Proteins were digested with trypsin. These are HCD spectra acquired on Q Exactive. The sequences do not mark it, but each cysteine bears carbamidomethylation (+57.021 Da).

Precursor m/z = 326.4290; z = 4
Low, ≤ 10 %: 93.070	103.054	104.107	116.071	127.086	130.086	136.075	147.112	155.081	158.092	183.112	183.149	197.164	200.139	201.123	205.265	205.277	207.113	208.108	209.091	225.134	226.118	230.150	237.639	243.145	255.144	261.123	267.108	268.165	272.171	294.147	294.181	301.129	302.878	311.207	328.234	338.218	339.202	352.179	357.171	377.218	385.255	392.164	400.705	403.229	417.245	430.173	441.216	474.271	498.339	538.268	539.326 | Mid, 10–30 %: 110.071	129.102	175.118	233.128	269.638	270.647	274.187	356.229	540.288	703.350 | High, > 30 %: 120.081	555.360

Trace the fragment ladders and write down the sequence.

The precursor is at m/z 326.4290, its charge is 4+, and its neutral mass is 1301.687 Da.

Starting from water plus a proton (19.018), the y series reads from the C-terminus:
y1 175.118: +156.100 = R
y2 274.187: +99.069 = V
y3 403.229: +129.042 = E
y4 540.288: +137.059 = H
y5 703.350: +163.062 = Y
Going from the last y ion to the whole peptide (MH+): 599.34 = a gap of unknown composition

We read the b series from the N-terminus, starting from a proton (1.007):
b2 243.145: +242.138 = a gap that could be E + L/I, or K + N
b3 356.229: +113.084 = L/I

From b 356.229, y 703.350 and the neutral mass: 244.12 = a gap that could be F + P, or L/I + M

Result: [gap 242.138]L[gap 244.12]YHEVR, incomplete where a mass is shown. Leu and Ile weigh the same, so both are written L.

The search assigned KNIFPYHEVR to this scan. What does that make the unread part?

- KN: calculated 242.138, observed 242.138
- FP: calculated 244.121, observed 244.12
Total: 1301.688 Da calculated, 1301.687 Da from the precursor.

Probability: 99%
Ion assignments:
175.118	y1
274.187	y2
403.229	y3
540.288	y4
270.647	y4 2+
703.350	y5
352.179	y5 2+
400.705	y6 2+
243.145	b2
356.229	b3
158.092	y1-NH3
225.134	b2-H2O
226.118	b2-NH3
338.218	b3-H2O
339.202	b3-NH3
328.234	a3
233.128	int(PY-CO)
261.123	int(PY)
267.108	int(HE)
301.129	int(YH)
430.173	int(YHE)
110.071	imm. H
120.081	imm. F
136.075	imm. Y